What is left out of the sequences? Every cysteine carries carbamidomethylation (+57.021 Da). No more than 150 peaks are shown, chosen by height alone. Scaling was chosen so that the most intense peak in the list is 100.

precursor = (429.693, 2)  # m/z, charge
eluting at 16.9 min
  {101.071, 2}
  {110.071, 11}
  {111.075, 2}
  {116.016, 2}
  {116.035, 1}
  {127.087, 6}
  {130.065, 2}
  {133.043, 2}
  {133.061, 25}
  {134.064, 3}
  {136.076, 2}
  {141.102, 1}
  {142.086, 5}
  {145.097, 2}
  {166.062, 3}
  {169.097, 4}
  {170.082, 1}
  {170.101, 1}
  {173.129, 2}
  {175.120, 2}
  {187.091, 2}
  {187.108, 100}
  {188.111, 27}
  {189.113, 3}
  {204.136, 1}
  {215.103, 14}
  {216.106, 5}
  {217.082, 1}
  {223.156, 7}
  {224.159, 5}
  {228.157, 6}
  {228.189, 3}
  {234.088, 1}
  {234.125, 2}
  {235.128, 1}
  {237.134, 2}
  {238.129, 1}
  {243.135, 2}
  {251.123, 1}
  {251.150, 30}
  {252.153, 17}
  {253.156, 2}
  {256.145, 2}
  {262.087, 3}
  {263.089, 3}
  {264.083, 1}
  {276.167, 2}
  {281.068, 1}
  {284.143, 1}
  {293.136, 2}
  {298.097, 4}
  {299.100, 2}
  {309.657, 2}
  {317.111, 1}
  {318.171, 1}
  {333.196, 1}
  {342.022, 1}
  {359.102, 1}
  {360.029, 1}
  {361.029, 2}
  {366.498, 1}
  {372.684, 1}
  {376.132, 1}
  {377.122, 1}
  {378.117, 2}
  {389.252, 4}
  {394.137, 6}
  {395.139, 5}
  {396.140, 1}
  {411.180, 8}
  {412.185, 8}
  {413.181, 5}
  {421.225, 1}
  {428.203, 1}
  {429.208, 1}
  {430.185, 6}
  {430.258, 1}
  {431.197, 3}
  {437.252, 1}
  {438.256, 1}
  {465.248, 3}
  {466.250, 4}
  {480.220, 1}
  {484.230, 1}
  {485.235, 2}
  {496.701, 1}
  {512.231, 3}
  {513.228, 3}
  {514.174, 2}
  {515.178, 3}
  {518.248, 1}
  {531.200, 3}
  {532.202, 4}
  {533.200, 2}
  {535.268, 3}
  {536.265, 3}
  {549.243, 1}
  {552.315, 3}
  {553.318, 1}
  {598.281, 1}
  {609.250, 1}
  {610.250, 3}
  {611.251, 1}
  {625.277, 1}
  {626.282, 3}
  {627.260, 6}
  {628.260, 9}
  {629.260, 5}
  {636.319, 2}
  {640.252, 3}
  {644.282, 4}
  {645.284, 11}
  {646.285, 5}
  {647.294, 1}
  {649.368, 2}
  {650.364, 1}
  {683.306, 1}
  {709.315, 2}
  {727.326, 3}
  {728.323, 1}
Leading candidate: DVLHCTN
Confidence in the match: probable, 95%
Also possible: none found
Mods: only the fixed ones
Chemical formula: C34H55N11O13S
Calculated mass: 857.3702 Da
Share of listed intensity explained: 55%
Cleavages seen: 5 of 6
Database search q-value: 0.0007
Protein match: Kazal-like domain-containing protein (LOC106781590, A0A3Q2I1A3)
Taxon: Equus caballus
Observed mass: 857.371 Da
Termini: one end was not made by the enzyme
Residues whose order the peaks leave open: D1-V2
Annotated peaks:
mz,ion
133.061,y1
394.137,y3
531.200,y4
644.282,y5
215.103,b2
465.248,b4
625.277,b5
116.035,y1-NH3
217.082,y2-NH3
376.132,y3-H2O
514.174,y4-NH3
627.260,y5-NH3
187.108,a2
437.252,a4
223.156,LH-CO internal
251.150,LH internal
262.087,CT internal
298.097,HC internal
411.180,LHC internal
512.231,LHCT internal
110.071,immonium H
133.043,immonium C(cam)
111.075,immonium H isotope
134.064,y1 isotope
188.111,a2 isotope
189.113,a2 2nd isotope
216.106,b2 isotope
299.100,HC internal isotope

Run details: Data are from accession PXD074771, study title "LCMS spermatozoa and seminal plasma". Species of origin: Equus caballus. Paired proteomic comparison of seminal plasma and spermatozoa fractions obtained from the same ejaculates of adult stallions. The aim is to compare abundance-based functional specialization between the two semen compartments. Recorded for this sample: material: spermatozoa (semen pellet). Enzyme used for proteolysis: trypsin. Acquisition: HCD on Q Exactive HF.